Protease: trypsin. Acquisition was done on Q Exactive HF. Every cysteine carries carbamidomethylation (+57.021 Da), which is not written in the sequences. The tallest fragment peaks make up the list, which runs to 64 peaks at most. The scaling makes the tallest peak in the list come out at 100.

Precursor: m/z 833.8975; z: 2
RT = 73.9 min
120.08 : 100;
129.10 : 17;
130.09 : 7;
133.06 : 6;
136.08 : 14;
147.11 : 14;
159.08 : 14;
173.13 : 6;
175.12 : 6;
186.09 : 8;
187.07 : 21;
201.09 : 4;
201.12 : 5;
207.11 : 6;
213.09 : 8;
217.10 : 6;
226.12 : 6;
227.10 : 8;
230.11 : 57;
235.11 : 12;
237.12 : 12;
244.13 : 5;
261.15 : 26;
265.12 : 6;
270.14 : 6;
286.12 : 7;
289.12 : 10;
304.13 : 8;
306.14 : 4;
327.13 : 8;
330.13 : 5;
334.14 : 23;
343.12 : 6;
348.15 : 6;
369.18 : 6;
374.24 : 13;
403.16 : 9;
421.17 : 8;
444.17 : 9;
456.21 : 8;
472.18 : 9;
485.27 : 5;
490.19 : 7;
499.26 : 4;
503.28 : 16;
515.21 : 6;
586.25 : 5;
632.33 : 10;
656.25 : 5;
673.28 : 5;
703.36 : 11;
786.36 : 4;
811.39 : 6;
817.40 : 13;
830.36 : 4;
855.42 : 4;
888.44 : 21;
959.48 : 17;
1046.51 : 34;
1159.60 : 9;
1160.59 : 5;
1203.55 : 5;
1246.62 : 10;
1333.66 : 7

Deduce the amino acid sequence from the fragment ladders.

With m/z 833.8975 and charge 2+, the precursor has a neutral mass of 1665.780 Da.

y ions in order from the C-terminus, measured from water plus a proton (19.018):
y1 147.11: +128.09 = K
y2 261.15: +114.04 = N
y3 374.24: +113.09 = L/I
y4 503.28: +129.04 = E
y5 632.33: +129.05 = E
y6 703.36: +71.03 = A
y7 817.40: +114.04 = N
y8 888.44: +71.04 = A
y9 959.48: +71.04 = A
y10 1046.51: +87.03 = S
y11 1159.60: +113.09 = L/I
y12 1246.62: +87.02 = S
y13 1333.66: +87.04 = S
Remainder from the last y ion to MH+: 333.13 = a gap that fits M(+15.99) + W (order open)

b series from the N-terminal end, starting value H+ (1.007):
b? 187.07: +186.06 = a gap that fits W, or A + D, or E + G (order open)
b? 334.14: +147.07 = F
b? 421.17: +87.03 = S

Together the steps give {186.06}FSSLSAANAEELNK, with each open stretch written as its mass. Each L may be isoleucine.

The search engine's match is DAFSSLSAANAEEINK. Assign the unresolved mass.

DA accounts for the 186.06 gap (calc. 186.064).
Calculated mass 1665.785 Da; observed 1665.780 Da.

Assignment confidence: 0.99
Marked peaks: 147.11 is y1 +K, 261.15 is y2 +N, 374.24 is y3 +I, 503.28 is y4 +E, 632.33 is y5 +E, 703.36 is y6 +A, 817.40 is y7 +N, 888.44 is y8 +A, 959.48 is y9 +A, 1046.51 is y10 +S, 1159.60 is y11 +L, 1246.62 is y12 +S, 1333.66 is y13 +S, 187.07 is b2 +DA, 334.14 is b3 +F, 421.17 is b4 +S, 129.10 is y1-H2O, 130.09 is y1-NH3, 244.13 is y2-NH3, 485.27 is y4-H2O, 403.16 is b4-H2O, 159.08 is a2, 306.14 is a3, 173.13 is internal-SL-CO, 186.09 is internal-AN, 201.09 is internal-AE, 201.12 is internal-SL, 207.11 is internal-FS-CO, 217.10 is internal-FS-H2O, 230.11 is internal-SAA, 235.11 is internal-FS, 330.13 is internal-AEE, 444.17 is internal-NAEE, 120.08 is immonium F